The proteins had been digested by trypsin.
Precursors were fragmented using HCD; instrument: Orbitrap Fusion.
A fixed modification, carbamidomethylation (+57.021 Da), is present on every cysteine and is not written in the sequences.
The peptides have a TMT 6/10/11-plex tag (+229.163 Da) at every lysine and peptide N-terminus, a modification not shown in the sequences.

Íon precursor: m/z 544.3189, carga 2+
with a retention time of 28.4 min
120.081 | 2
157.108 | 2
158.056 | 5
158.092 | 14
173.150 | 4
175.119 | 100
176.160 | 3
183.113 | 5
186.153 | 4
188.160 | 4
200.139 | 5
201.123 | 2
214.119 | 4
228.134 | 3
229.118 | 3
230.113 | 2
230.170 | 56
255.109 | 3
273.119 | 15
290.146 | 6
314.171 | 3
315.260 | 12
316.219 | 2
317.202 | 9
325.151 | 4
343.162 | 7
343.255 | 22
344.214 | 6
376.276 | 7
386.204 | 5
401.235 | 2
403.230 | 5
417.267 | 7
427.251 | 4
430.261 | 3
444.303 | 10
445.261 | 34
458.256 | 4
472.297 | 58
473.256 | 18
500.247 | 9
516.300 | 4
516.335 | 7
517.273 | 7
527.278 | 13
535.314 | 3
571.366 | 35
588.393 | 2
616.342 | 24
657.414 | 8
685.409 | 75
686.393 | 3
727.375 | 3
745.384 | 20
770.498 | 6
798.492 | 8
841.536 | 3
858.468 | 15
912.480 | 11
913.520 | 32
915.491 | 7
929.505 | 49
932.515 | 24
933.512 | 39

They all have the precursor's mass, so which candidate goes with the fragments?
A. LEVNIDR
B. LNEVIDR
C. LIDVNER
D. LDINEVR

A.

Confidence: 99%
Explained peaks: 157.108 y1-H2O, 158.092 y1-NH3, 175.119 y1, 200.139 int NI-CO, 201.123 int EV-CO, 214.119 int VN, 228.134 int NI, 229.118 int EV, 230.170 tag ion, 273.119 y2-NH3, 290.146 y2, 315.260 a1, 325.151 int EVN-H2O, 343.162 int EVN, 343.255 b1, 386.204 y3-NH3, 403.230 y3, 444.303 a2, 472.297 b2, 500.247 y4-NH3, 517.273 y4, 535.314 prec-H2O 2+, 571.366 b3, 616.342 y5, 657.414 a4, 685.409 b4, 727.375 y6-H2O, 745.384 y6, 770.498 a5, 798.492 b5, 913.520 b6